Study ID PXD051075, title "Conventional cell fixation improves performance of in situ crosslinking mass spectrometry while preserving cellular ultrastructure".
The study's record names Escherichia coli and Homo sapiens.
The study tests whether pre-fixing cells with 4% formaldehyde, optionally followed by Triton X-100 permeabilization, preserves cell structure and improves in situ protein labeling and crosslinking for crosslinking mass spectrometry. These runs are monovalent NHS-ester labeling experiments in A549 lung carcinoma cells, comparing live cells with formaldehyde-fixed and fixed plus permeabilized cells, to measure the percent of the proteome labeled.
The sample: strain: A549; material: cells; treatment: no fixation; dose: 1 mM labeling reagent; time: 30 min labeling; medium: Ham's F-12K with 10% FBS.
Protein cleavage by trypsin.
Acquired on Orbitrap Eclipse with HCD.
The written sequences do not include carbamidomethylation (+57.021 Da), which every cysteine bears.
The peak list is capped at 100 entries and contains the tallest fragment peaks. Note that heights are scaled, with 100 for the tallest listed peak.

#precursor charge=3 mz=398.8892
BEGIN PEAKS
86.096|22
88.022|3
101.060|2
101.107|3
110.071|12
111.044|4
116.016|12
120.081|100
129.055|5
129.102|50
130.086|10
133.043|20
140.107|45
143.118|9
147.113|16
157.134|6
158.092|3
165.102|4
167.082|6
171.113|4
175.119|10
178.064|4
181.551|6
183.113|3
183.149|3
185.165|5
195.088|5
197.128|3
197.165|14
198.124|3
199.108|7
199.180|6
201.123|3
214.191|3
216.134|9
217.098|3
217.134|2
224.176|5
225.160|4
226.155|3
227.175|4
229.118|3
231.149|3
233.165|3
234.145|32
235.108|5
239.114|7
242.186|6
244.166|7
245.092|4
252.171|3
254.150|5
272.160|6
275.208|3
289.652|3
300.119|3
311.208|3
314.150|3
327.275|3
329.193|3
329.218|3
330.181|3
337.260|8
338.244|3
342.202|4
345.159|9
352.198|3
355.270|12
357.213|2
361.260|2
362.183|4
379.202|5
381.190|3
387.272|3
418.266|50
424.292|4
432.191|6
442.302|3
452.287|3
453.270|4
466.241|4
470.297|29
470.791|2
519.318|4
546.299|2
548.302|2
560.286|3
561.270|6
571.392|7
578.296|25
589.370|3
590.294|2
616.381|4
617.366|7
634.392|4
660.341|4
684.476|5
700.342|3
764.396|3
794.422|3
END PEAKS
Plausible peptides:
1. KLLDFCK(prop)SK (90%)
Mods: propionylation on K7
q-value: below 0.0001
Peak assignments:
147.11,y1
234.15,y2
418.27,y3
578.30,y4
289.65,y4++
242.19,b2
355.27,b3
470.30,b4
617.37,b5
129.10,y1-H2O
130.09,y1-NH3
216.13,y2-H2O
201.12,y3-NH3++
560.29,y4-H2O
561.27,y4-NH3
224.18,b2-H2O
225.16,b2-NH3
337.26,b3-H2O
338.24,b3-NH3
452.29,b4-H2O
453.27,b4-NH3
101.11,a1
214.19,a2
327.28,a3
442.30,a4
589.37,a5
199.18,int(LL-CO)
227.18,int(LL)
229.12,int(LD)
244.17,int(K(prop)S-CO)
254.15,int(K(prop)S-H2O)
272.16,int(K(prop)S)
342.20,int(LLD)
345.16,int(CK(prop))
432.19,int(CK(prop)S)
86.10,immonium L/I
120.08,immonium F
133.04,immonium C(cam)